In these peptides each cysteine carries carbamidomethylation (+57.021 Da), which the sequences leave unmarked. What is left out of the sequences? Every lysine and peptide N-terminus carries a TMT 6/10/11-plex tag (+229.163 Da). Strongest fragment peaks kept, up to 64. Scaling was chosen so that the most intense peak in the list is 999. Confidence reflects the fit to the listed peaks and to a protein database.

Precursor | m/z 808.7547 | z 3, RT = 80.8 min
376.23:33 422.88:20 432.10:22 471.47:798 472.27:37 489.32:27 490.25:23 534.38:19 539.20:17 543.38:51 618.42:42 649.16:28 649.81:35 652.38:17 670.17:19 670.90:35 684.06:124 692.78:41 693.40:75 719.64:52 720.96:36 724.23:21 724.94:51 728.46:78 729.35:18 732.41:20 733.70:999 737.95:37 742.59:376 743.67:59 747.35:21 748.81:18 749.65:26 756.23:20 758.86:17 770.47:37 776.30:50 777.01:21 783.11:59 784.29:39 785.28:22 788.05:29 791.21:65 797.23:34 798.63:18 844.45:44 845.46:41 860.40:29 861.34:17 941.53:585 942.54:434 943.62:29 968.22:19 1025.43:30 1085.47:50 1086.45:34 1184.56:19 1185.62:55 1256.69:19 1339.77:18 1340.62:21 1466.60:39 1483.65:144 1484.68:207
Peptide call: GHDLMSNTPDSVPPEELK
ID confidence: 0.99
Mods: only the fixed ones
Chemical formula: C99[13C]8H172N24[15N]2O35S
Calculated monoisotopic mass: 2423.2408 Da
Share of listed intensity explained: 71%
Bonds covered: 11 of 17
Taxon: Homo sapiens
Stretches of unproven order: G1-D3, L4-N7, P9-D10
Peaks accounted for:
y1	376.23
y2	489.32
y3	618.42
y4	747.35
y5	844.45
y6	941.53
y6²⁺	471.47
y10	1339.77
y11²⁺	720.96
b3	539.20
b8	1085.47
b8²⁺	543.38
b10²⁺	649.16
b11²⁺	692.78
b12	1483.65
b12²⁺	742.59
b11-H2O²⁺	684.06
b12-NH3	1466.60
b12-H2O²⁺ or b12-NH3²⁺	733.70
y6 13C	942.54
b8 13C	1086.45

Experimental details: The analysed material came from Homo sapiens. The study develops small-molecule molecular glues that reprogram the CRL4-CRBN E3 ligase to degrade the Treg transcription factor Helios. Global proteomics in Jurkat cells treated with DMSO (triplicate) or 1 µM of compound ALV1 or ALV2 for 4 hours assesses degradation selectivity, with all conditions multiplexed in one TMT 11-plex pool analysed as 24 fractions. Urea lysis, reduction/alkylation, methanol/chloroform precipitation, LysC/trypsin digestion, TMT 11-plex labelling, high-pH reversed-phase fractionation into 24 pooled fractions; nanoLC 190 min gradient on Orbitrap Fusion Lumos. Sample conditions: run type: fraction series; strain: Jurkat; material: cells; health: T-cell acute lymphoblastic leukemia cell line; time: 4 hours; tmt channels: vehicle (DMSO) x3, ALV1 1 µM, ALV2 1 µM; fraction: 1. Digestion was done with trypsin. The spectra come from Orbitrap Fusion Lumos, and fragmentation was by CID. Fragment m/z values are accurate only to about 0.5.